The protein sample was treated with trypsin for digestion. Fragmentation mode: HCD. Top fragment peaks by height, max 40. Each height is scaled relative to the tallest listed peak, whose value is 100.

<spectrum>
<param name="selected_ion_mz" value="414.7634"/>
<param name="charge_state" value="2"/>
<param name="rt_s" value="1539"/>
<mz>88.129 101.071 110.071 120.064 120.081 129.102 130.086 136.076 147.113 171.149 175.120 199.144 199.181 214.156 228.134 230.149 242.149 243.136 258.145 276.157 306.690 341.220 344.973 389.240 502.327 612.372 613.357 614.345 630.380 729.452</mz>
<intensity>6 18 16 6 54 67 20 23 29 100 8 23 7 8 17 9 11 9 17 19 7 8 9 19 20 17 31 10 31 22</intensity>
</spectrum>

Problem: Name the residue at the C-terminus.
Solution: Lysine, i.e. K.

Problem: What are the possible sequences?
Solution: VVQLLEK (very strong)

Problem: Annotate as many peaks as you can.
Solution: 101.071 immonium Q | 129.102 y1-H2O+ | 130.086 y1-NH3+ | 147.113 y1+ | 171.149 a2+ | 199.144 b2+ | 214.156 internal QL-CO | 228.134 internal VQ | 242.149 internal QL | 243.136 internal LE | 258.145 y2-H2O+ | 276.157 y2+ | 306.690 y5-H2O++ | 341.220 internal VQL | 389.240 y3+ | 502.327 y4+ | 612.372 y5-H2O+ | 613.357 y5-NH3+ | 630.380 y5+ | 729.452 y6+

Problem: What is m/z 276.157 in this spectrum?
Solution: m/z 276.157 is labelled y2+, which refers to the last 2 residues (EK), charge 1+.